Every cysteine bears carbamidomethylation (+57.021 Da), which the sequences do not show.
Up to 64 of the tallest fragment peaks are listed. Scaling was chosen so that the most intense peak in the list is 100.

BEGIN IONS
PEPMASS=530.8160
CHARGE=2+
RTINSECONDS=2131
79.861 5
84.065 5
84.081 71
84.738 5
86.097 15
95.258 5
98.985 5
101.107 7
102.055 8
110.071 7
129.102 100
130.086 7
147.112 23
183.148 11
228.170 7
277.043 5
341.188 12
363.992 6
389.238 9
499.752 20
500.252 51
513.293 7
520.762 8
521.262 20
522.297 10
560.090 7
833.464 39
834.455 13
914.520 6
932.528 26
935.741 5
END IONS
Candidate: KVTETLLEK
Conf.: 99%
Calculated mass: 1059.6176 Da
Precursor error: -0.1 ppm
Protein match: 3-ketoacyl-(Acyl-carrier-protein) reductase (fabG, A0ABM5LZX1)
Protein positions: 16-24
Species: Bacillus atrophaeus
Measured neutral mass: 1059.617 Da
Residues the ladder does not order: T3-L6, L7-E8
Fragment ions:
  147.112 y1
  389.238 y3
  833.464 y7
  932.528 y8
  228.170 b2
  914.520 b8
  129.102 y1-H2O
  130.086 y1-NH3
  101.107 a1
  522.297 parent-NH3++
  84.081 imm. K-NH3
  86.097 imm. L/I
  102.055 imm. E

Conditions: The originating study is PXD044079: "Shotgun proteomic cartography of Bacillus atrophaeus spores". Sample source (organism): Bacillus atrophaeus ATCC 9372. Sample conditions: strain: ATCC 9372; material: spores; extract: SDS-PAGE single band, trypsin digest. Digestion: trypsin. Acquisition was done on Q Exactive HF.